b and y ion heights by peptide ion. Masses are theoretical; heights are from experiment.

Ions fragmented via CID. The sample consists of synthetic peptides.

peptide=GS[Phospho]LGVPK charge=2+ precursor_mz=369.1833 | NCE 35
244.166 (999) = y(2)+
338.111 (260) = b(3)+
400.255 (210) = y(4)+
494.201 (210) = b(5)+
591.254 (170) = b(6)+
147.113 (100) = y(1)+
513.340 (100) = y(5)+
257.173 (90) = y(5)++
343.234 (50) = y(3)+
225.027 (40) = b(2)+
340.673 (30) = y(6)++
395.133 (20) = b(4)+

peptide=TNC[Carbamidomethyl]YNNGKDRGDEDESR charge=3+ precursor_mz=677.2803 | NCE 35
907.872 (999) = y(15)++
827.856 (689) = y(14)++
746.325 (360) = y(13)++
884.845 (330) = b(15)++
262.151 (250) = y(2)+
635.263 (220) = y(5)+
820.324 (220) = b(14)++
482.210 (210) = y(8)++
632.282 (190) = y(11)++
391.194 (160) = y(3)+
698.289 (150) = b(12)++
539.723 (130) = y(9)++
689.303 (120) = y(12)++
603.771 (80) = y(10)++
376.129 (70) = b(3)+
506.221 (70) = y(4)+
653.235 (60) = b(5)+
807.312 (50) = y(7)+
1067.421 (50) = b(9)+
216.098 (40) = b(2)+
612.265 (30) = b(10)++
750.290 (30) = y(6)+
762.810 (30) = b(13)++
964.893 (30) = y(16)++
539.192 (20) = b(4)+
963.413 (20) = y(8)+
375.649 (10) = y(6)++
928.361 (10) = b(16)++
1206.535 (10) = y(10)+
1377.599 (10) = y(12)+
1395.571 (10) = b(12)+

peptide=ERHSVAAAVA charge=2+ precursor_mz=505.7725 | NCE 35
461.249 (999) = b(9)++
411.714 (669) = b(8)++
881.495 (140) = y(9)+
423.210 (110) = b(3)+
822.422 (90) = b(8)+
402.235 (80) = y(5)+
189.123 (30) = y(2)+
376.196 (30) = b(7)++
751.385 (30) = b(7)+
340.677 (20) = b(6)++
725.394 (20) = y(8)+
260.160 (10) = y(3)+
441.251 (10) = y(9)++
609.310 (10) = b(5)+

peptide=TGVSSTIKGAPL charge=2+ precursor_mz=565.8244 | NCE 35
902.494 (999) = b(10)+
229.155 (500) = y(2)+
873.504 (220) = y(9)+
786.472 (90) = y(8)+
598.392 (80) = y(6)+
699.440 (70) = y(7)+
485.308 (60) = y(5)+
486.790 (60) = y(10)++
500.277 (60) = b(11)++
258.145 (50) = b(3)+
345.177 (40) = b(4)+
533.257 (40) = b(6)+
774.436 (40) = b(8)+
646.341 (30) = b(7)+
357.213 (20) = y(4)+
432.209 (20) = b(5)+
451.751 (20) = b(10)++
515.301 (20) = y(11)++
831.457 (10) = b(9)+
972.572 (10) = y(10)+

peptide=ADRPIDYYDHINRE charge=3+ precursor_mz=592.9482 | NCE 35
531.289 (999) = y(4)+
668.336 (949) = b(6)+
555.254 (659) = y(8)++
669.310 (380) = y(10)++
334.677 (320) = y(5)++
418.204 (300) = y(3)+
623.778 (270) = b(10)++
783.374 (210) = y(6)+
831.400 (200) = b(7)+
1109.501 (200) = y(8)+
717.836 (130) = y(11)++
392.191 (100) = y(6)++
680.320 (100) = b(11)++
473.723 (80) = y(7)++
994.463 (60) = b(8)+
343.172 (50) = b(3)+
416.203 (40) = b(7)++
737.341 (40) = b(12)++
946.438 (40) = y(7)+
553.309 (30) = b(5)+
304.162 (20) = y(2)+
497.735 (20) = b(8)++
612.768 (20) = y(9)++

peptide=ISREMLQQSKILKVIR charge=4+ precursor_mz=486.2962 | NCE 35
610.365 (999) = y(15)+++
542.864 (460) = y(9)++
606.893 (280) = y(10)++
617.308 (190) = b(5)+
387.271 (140) = y(3)+
730.392 (120) = b(6)+
442.626 (100) = y(11)+++
478.834 (100) = y(8)++
515.366 (90) = y(4)+
590.022 (90) = b(15)+++
663.435 (90) = y(11)++
429.729 (80) = b(7)++
657.864 (80) = b(11)++
581.354 (70) = y(14)+++
628.450 (60) = y(5)+
714.406 (60) = b(12)++
288.203 (50) = y(2)+
778.453 (50) = b(13)++
404.931 (40) = y(10)+++
435.318 (40) = y(7)++
552.327 (40) = b(14)+++
601.322 (40) = b(10)++
741.535 (40) = y(6)+
365.699 (30) = b(6)++
371.271 (30) = y(6)++
858.450 (30) = b(7)+
175.119 (20) = y(1)+
194.139 (20) = y(3)++
309.157 (20) = b(5)++
357.224 (20) = b(3)+
529.320 (20) = y(13)+++
258.187 (10) = y(4)++
314.729 (10) = y(5)++
362.245 (10) = y(9)+++
438.911 (10) = b(11)+++
519.304 (10) = b(13)+++
728.955 (10) = y(12)++

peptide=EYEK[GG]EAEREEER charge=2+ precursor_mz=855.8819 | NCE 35
847.390 (999) = y(6)+
791.361 (200) = y(11)++
1407.602 (180) = b(10)+
304.162 (170) = y(2)+
645.308 (160) = y(9)++
718.348 (80) = y(5)+
1536.645 (80) = b(11)+
1278.560 (60) = b(9)+
433.204 (50) = y(3)+
562.247 (40) = y(4)+
918.428 (40) = y(7)+
709.829 (20) = y(10)++
768.826 (20) = b(11)++
993.416 (20) = b(7)+
1149.517 (20) = b(8)+
459.717 (10) = y(7)++
793.336 (10) = b(5)+

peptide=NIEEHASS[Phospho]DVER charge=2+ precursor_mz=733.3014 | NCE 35
676.280 (999) = y(11)++
685.255 (779) = y(5)+
694.315 (170) = b(6)+
403.230 (150) = y(3)+
623.278 (150) = b(5)+
980.383 (140) = y(8)+
518.257 (120) = y(4)+
619.738 (80) = y(10)++
843.324 (80) = y(7)+
1063.373 (50) = b(9)+
1162.441 (50) = b(10)+
304.162 (40) = y(2)+
357.177 (40) = b(3)+
772.287 (40) = y(6)+
781.348 (40) = b(7)+
1291.484 (40) = b(11)+
228.134 (30) = b(2)+
486.219 (30) = b(4)+
490.695 (30) = y(8)++
581.724 (20) = b(10)++
948.346 (20) = b(8)+
1109.426 (20) = y(9)+
1238.469 (20) = y(10)+

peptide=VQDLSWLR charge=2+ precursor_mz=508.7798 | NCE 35
789.425 (999) = y(6)+
228.134 (240) = b(2)+
561.314 (220) = y(4)+
674.398 (130) = y(5)+
459.246 (120) = y(7)++
343.161 (100) = b(3)+
474.282 (90) = y(3)+
456.245 (70) = b(4)+
288.203 (50) = y(2)+
175.119 (30) = y(1)+
543.277 (30) = b(5)+
842.441 (30) = b(7)+
917.484 (30) = y(7)+
729.357 (20) = b(6)+

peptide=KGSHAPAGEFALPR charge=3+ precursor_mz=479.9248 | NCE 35
418.206 (999) = b(9)++
456.293 (989) = y(4)+
385.256 (659) = y(3)+
491.741 (639) = b(10)++
527.259 (639) = b(11)++
603.361 (629) = y(5)+
272.172 (320) = y(2)+
302.184 (310) = y(5)++
583.801 (310) = b(12)++
835.406 (280) = b(9)+
655.336 (260) = y(13)++
789.425 (220) = y(7)+
325.174 (180) = b(7)++
410.215 (160) = b(4)+
514.780 (140) = y(10)++
353.685 (110) = b(8)++
649.342 (100) = b(7)+
626.825 (90) = y(12)++
706.363 (90) = b(8)+
732.404 (80) = y(6)+
175.119 (70) = y(1)+
860.462 (70) = y(8)+
273.156 (60) = b(3)+
289.656 (60) = b(6)++
395.216 (60) = y(7)++
430.735 (50) = y(8)++
957.515 (50) = y(9)+
366.706 (40) = y(6)++
632.328 (40) = b(13)++
241.130 (30) = b(5)++
578.305 (30) = b(6)+
193.132 (20) = y(3)++
228.650 (20) = y(4)++
186.124 (10) = b(2)+
982.474 (10) = b(10)+